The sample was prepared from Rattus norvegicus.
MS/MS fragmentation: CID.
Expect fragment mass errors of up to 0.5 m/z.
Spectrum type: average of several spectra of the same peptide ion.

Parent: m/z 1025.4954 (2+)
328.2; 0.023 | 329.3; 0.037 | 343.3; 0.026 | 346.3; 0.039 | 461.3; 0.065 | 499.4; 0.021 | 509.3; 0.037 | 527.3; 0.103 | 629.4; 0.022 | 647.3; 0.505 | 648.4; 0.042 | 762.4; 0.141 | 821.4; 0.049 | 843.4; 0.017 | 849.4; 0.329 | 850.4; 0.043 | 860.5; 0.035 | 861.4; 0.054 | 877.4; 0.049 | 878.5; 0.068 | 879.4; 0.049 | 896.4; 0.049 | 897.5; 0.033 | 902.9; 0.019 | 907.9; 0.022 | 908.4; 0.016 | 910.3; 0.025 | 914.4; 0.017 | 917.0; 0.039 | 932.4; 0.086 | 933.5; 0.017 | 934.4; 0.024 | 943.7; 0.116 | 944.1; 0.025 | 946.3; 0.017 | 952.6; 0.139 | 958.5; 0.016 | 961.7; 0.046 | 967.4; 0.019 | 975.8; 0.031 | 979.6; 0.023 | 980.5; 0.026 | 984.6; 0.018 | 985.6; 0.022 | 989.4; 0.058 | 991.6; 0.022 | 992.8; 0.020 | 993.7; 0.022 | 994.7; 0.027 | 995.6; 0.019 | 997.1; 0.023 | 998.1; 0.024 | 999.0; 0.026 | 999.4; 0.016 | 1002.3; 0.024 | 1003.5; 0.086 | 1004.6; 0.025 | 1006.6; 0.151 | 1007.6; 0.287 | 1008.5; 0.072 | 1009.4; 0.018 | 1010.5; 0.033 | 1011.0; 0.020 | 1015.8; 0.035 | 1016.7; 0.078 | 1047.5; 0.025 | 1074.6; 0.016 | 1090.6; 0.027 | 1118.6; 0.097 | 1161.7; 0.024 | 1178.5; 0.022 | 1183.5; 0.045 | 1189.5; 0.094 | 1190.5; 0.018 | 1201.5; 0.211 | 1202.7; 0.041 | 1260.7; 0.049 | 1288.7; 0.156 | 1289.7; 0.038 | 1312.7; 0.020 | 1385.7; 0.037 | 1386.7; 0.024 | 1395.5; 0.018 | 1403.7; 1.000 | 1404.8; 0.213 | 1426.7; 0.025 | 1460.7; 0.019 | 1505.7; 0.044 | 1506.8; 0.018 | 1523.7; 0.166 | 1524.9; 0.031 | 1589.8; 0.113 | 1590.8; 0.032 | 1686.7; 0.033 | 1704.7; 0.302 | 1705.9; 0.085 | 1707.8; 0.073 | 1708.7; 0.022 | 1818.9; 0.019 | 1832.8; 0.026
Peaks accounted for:
y3 346.3
y4 461.3
y6 647.3
y7 762.4
y8 861.4
y9 932.4
y10 1003.5
y12 1201.5
y14 1426.7
y15 1523.7
y17 1707.8
y19 2+ 997.1
b3 343.3
b5 527.3
b8 849.4
b10 1047.5
b11 1118.6
b12 1189.5
b13 1288.7
b14 1403.7
b15 1460.7
b16 1589.8
b17 1704.7
b18 1832.8
b19 2+ 952.6
y3-H2O 328.2
y8-H2O 843.4
y9-H2O 914.4
y12-H2O 1183.5
y13-NH3 1312.7
y15-H2O 1505.7
y18-H2O 1818.9
b5-H2O 509.3
b14-H2O 1385.7
b17-H2O 1686.7
a5 499.4
a8 821.4
a11 1090.6
a12 1161.7
a13 1260.7
y6 13C 648.4
b8 13C 850.4
y9 13C 933.5
y10 13C 1004.6
b12 13C 1190.5
y12 13C 1202.7
b13 13C 1289.7
b14 13C 1404.8
b16 13C 1590.8
y17 13C 1708.7
Rank 1: GREPSPPQPTAAVDGEDQAK (prob. 0.99)
Elemental formula: C85H136N26O33; Theoretical neutral mass: 2048.9763 Da; Cleavages seen: 15 of 19; From protein: Pre-B-cell leukemia transcription factor-interacting protein 1 (Pbxip1, A2VD12); Location: 162-181; Species: Rattus norvegicus